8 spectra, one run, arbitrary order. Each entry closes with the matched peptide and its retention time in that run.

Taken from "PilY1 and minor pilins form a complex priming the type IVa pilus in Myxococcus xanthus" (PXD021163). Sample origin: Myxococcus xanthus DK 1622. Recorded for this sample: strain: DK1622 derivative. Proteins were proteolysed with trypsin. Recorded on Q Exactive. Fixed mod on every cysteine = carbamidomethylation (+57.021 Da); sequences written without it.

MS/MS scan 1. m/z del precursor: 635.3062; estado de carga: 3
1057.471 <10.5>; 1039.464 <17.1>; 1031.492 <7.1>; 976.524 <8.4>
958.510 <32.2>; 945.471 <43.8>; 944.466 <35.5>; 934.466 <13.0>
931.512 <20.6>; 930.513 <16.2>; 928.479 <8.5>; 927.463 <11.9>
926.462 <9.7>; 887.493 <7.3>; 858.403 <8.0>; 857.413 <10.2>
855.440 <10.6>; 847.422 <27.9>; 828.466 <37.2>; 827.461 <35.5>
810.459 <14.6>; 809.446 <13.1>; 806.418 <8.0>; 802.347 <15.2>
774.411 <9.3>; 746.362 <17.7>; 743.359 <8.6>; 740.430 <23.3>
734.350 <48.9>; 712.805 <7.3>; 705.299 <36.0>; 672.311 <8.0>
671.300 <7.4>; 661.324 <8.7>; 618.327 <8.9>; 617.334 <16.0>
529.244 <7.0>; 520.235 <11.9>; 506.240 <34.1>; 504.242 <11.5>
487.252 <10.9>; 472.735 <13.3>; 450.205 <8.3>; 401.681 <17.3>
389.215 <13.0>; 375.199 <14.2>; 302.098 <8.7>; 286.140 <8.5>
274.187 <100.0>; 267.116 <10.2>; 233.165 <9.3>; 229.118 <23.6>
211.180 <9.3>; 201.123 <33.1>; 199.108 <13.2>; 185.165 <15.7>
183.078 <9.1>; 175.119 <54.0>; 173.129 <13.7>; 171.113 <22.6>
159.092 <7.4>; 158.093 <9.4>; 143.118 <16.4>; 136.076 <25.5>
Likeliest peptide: YGAHFEPPASLVEMAER (confidence 99%)
Fragment matches: y(1) 175.119, y(3) 375.199, y(4) 506.240, y(6) 734.350, y(7) 847.422, y(8) 934.466, b(6) 705.299, b(7) 802.347, b(7)^2+ 401.681, b(8)^2+ 450.205, b(10) 1057.471, b(10)^2+ 529.244, y(1)-17 158.093, b(10)-18 1039.464, b(10)-18^2+ 520.235, Y immonium 136.076
Recorded at 73.0 min

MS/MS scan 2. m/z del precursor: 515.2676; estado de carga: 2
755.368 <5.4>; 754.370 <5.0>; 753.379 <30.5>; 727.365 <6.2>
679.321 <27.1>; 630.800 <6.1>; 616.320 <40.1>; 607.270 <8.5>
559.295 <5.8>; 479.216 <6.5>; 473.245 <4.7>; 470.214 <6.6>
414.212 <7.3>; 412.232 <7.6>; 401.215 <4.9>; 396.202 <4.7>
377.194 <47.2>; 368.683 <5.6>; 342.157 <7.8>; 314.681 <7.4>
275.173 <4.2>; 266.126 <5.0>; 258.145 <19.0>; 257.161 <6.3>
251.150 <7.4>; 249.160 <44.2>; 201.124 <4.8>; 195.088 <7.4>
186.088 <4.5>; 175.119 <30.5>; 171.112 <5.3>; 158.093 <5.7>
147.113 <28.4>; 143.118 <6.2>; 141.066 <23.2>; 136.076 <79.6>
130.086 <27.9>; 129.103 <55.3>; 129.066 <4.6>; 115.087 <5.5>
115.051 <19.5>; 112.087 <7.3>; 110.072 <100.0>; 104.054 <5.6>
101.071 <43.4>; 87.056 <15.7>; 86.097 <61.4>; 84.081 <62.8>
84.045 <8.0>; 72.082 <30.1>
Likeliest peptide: YIHGFHQK (confidence 99%)
Fragment matches: y(1) 147.113, y(2) 275.173, y(3) 412.232, y(4) 559.295, y(5) 616.320, y(6) 753.379, y(6)^2+ 377.194, b(3) 414.212, b(6) 755.368, y(1)-18 129.103, y(1)-17 130.086, y(2)-18 257.161, y(2)-17 258.145, y(6)-17^2+ 368.683, b(3)-18 396.202, a(2) 249.160, a(6) 727.365, internal-HG 195.088, internal-IH 251.150, internal-HQ 266.126, internal-HGF 342.157, internal-GFHQ 470.214, internal-HGFH 479.216, Q-17 immonium 84.045, K-17 immonium 84.081, L/I immonium 86.097, Q immonium 101.071, H immonium 110.072, Y immonium 136.076
Recorded at 9.3 min

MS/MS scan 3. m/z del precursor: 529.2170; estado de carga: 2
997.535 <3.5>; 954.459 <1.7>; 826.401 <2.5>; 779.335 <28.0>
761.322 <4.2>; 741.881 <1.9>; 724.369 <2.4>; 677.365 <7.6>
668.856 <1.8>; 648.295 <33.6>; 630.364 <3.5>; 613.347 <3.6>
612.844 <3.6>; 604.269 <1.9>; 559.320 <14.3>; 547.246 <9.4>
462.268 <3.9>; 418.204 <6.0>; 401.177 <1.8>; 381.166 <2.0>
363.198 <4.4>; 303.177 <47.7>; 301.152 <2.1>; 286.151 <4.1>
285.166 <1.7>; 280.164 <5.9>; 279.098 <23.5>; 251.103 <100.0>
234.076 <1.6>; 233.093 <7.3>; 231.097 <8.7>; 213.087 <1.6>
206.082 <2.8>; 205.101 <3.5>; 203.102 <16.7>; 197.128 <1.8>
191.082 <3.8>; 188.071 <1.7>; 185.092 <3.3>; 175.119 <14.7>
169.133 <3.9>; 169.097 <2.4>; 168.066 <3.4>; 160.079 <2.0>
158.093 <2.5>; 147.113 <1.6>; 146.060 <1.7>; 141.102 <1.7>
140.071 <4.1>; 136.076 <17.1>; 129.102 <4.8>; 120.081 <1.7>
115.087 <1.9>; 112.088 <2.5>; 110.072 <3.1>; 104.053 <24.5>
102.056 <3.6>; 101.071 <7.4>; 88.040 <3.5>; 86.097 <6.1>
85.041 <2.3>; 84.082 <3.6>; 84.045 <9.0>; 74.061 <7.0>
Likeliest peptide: DYMTEDQR (confidence 99%)
Fragment matches: y(1) 175.119, y(2) 303.177, y(3) 418.204, y(4) 547.246, y(5) 648.295, y(6) 779.335, b(2) 279.098, y(1)-17 158.093, y(2)-18 285.166, y(2)-17 286.151, y(3)-17 401.177, y(6)-18 761.322, y(6)-18^2+ 381.166, a(1) 88.040, a(2) 251.103, internal-TE-28 203.102, internal-MT-28 205.101, internal-TE-18 213.087, internal-TE 231.097, internal-MT 233.093, T immonium 74.061, E-18 immonium 84.045, Q immonium 101.071, E immonium 102.056, M immonium 104.053, R-17 immonium 112.088, Y immonium 136.076
Recorded at 15.2 min

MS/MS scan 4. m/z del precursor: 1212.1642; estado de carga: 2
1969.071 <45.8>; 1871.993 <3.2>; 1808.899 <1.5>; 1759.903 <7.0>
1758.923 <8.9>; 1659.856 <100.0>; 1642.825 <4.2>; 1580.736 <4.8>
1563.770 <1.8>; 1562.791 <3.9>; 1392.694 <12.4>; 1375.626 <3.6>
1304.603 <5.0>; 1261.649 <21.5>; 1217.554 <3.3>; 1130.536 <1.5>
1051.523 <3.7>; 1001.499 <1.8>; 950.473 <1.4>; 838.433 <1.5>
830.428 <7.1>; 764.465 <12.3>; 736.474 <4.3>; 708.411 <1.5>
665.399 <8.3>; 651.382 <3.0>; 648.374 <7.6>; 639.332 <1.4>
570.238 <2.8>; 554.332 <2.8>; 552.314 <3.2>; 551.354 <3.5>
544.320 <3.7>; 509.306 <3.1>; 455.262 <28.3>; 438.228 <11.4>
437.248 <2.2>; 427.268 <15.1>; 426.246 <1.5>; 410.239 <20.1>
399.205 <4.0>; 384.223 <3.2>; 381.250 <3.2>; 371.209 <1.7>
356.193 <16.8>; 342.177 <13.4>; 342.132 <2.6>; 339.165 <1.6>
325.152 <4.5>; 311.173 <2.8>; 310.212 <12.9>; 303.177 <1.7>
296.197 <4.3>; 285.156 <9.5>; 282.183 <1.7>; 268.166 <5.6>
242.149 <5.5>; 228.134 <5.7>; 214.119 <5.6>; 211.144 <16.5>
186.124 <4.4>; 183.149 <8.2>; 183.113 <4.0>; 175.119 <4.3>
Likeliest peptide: AGINVPIVPGIMPITNYEQIQR (confidence 99%)
Fragment matches: y(1) 175.119, y(2) 303.177, y(4) 544.320, y(7) 950.473, y(8) 1051.523, y(10) 1261.649, y(11) 1392.694, y(13) 1562.791, y(14) 1659.856, y(14)^2+ 830.428, y(15) 1758.923, y(16) 1871.993, y(17) 1969.071, b(3) 242.149, b(4) 356.193, b(5) 455.262, b(6) 552.314, b(7) 665.399, b(8) 764.465, y(14)-17 1642.825, b(4)-17 339.165, b(5)-18 437.248, b(5)-17 438.228, b(7)-17 648.374, a(5) 427.268, a(8) 736.474, internal-PI-28 183.149, internal-NV-28 186.124, internal-PI 211.144, internal-NV 214.119, internal-IN 228.134, internal-PGI 268.166, internal-GIN 285.156, internal-VPI 310.212, internal-NVP 311.173, internal-GINV 384.223, internal-PGIM 399.205
Recorded at 103.9 min

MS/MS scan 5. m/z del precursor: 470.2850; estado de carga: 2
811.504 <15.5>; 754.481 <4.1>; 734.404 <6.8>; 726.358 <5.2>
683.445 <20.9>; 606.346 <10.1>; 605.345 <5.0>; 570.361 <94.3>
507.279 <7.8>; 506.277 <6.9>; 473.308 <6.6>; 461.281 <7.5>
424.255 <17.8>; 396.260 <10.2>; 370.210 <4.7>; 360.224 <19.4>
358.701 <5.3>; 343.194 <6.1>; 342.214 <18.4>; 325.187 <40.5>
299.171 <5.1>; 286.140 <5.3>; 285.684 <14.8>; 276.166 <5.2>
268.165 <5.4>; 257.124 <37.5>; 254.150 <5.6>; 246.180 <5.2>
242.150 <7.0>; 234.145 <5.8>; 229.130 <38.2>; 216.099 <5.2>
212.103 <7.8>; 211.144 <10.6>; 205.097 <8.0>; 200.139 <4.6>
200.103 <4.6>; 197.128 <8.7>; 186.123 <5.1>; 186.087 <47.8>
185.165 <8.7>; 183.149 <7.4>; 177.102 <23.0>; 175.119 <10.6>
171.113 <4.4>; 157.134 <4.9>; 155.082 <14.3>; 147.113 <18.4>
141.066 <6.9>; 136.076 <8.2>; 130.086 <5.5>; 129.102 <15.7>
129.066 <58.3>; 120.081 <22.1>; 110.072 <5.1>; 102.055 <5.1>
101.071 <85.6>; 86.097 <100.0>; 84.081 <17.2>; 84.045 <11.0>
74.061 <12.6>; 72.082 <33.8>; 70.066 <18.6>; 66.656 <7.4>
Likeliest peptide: GAGALPLNVK (confidence 99%)
Fragment matches: y(1) 147.113, y(2) 246.180, y(3) 360.224, y(4) 473.308, y(5) 570.361, y(5)^2+ 285.684, y(6) 683.445, y(7) 754.481, y(8) 811.504, b(2) 129.066, b(3) 186.087, b(4) 257.124, b(5) 370.210, y(1)-18 129.102, y(1)-17 130.086, y(3)-18 342.214, y(3)-17 343.194, a(2) 101.071, a(4) 229.130, p-18^2+ 461.281, internal-LP-28 183.149, internal-AGA 200.103, internal-LP 211.144, internal-GAL 242.150, internal-PLN 325.187, internal-PLNV 424.255, P immonium 70.066, V immonium 72.082, K-17 immonium 84.081, L/I immonium 86.097
Recorded at 42.4 min

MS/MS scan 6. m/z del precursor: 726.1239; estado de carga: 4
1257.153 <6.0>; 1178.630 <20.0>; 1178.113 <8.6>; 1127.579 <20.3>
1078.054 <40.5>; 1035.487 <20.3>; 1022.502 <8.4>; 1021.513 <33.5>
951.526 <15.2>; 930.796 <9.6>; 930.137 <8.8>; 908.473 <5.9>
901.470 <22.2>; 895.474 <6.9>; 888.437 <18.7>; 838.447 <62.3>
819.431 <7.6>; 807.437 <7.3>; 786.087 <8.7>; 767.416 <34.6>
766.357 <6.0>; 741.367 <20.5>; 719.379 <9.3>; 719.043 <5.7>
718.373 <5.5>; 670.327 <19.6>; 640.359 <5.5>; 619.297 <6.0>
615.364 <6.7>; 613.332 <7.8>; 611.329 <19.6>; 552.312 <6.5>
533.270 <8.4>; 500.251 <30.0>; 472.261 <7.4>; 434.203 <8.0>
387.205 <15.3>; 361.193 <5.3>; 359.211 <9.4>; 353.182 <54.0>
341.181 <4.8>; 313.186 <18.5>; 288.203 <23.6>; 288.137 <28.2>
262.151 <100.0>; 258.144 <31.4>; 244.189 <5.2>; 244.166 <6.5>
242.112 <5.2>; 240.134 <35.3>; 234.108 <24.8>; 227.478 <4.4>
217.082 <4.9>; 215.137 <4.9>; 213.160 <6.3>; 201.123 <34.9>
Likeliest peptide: LSGMGTTVISLVVRDEHAFFAHVGDSR (confidence 99%)
Fragment matches: y(2) 262.151, y(4) 434.203, y(5) 533.270, y(6) 670.327, y(7) 741.367, y(8) 888.437, y(9) 1035.487, y(18)^2+ 1021.513, y(19)^2+ 1078.054, y(19)^3+ 719.043, y(20)^2+ 1127.579, y(21)^2+ 1178.113, y(22)^3+ 819.431, y(23)^2+ 1257.153, y(23)^3+ 838.447, y(26)^3+ 930.137, b(2) 201.123, b(3) 258.144, b(3)-18 240.134, internal-VI 213.160, internal-VRDE 500.251, y(19)^3+ 13C 719.379
Recorded at 108.6 min

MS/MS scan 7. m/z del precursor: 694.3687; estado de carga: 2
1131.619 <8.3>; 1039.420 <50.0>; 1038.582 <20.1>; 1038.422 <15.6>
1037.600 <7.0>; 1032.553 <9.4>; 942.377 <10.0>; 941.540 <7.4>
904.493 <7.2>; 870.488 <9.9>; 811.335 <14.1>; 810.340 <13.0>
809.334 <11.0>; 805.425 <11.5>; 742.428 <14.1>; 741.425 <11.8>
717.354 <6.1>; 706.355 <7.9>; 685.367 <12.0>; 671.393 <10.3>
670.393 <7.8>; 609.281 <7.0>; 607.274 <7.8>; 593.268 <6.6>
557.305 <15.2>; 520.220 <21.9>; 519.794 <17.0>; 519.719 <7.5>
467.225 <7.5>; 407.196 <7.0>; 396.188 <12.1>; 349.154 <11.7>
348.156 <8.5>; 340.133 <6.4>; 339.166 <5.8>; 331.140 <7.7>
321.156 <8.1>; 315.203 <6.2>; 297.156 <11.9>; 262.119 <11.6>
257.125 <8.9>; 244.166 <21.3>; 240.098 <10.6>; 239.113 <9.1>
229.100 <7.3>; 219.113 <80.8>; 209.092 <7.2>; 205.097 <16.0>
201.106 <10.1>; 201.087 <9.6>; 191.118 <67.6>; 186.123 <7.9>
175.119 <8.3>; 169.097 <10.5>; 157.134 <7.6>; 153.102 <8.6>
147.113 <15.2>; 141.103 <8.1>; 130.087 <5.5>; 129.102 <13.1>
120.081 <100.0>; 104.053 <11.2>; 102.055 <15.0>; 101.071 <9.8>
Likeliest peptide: QQVGAVVLCGGTAK (confidence 90%)
Fragment matches: y(1) 147.113, y(6) 593.268, y(7) 706.355, y(8) 805.425, y(9) 904.493, y(11) 1032.553, y(12) 1131.619, b(2) 257.125, y(1)-18 129.102, y(1)-17 130.087, y(12)-18^2+ 557.305, b(2)-18 239.113, b(2)-17 240.098, b(3)-17 339.166, b(4)-17 396.188, b(5)-17 467.225, a(1) 101.071, p-18^2+ 685.367
Probable second peptide in the scan: FGGSPAQALGGQAPK (2+), giving b(2) 205.097, y(2) 244.166, b(3) 262.119, y(3) 315.203, b(4) 349.154, y(7) 670.393, y(8) 741.425
Recorded at 37.9 min

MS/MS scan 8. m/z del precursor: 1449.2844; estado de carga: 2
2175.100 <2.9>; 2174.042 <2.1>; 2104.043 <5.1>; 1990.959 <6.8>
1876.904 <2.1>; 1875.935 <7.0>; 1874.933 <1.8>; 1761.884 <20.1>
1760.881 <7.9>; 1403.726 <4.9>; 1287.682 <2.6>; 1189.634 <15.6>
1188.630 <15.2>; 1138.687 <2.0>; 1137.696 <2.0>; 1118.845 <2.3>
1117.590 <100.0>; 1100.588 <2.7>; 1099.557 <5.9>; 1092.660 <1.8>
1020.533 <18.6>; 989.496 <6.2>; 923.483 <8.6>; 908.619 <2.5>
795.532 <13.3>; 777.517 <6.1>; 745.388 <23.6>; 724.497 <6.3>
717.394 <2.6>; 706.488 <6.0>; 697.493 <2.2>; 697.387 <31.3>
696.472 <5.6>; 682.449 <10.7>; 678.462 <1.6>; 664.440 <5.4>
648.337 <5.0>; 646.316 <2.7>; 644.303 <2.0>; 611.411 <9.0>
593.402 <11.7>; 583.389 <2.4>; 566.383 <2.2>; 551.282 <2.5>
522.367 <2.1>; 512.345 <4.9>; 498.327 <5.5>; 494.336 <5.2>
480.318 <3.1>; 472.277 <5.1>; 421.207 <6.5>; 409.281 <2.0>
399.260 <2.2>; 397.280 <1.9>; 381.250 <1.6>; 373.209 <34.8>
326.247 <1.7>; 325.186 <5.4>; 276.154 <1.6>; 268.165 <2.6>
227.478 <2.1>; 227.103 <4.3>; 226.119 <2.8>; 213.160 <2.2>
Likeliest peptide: LVLATLLALDNPNFDVAPPPEPQVPEK (confidence 99%)
Fragment matches: y(2) 276.154, y(3) 373.209, y(4) 472.277, y(6) 697.387, y(8) 923.483, y(9) 1020.533, y(10) 1117.590, y(11) 1188.630, y(12) 1287.682, y(16) 1760.881, y(17) 1874.933, b(2) 213.160, b(3) 326.247, b(4) 397.280, b(5) 498.327, b(6) 611.411, b(7) 724.497, b(8) 795.532, b(9) 908.619, b(11) 1137.696, b(5)-18 480.318, b(6)-18 593.402, b(7)-18 706.488, b(8)-18 777.517, internal-PQ 226.119, internal-PE 227.103, internal-VAP 268.165, internal-PQV 325.186, internal-LATL 399.260, internal-PPPE 421.207, internal-PEPQV 551.282, internal-PNFDVA 644.303, internal-PPPEPQ 646.316, internal-PPEPQV 648.337, y(11) 13C 1189.634
Recorded at 115.8 min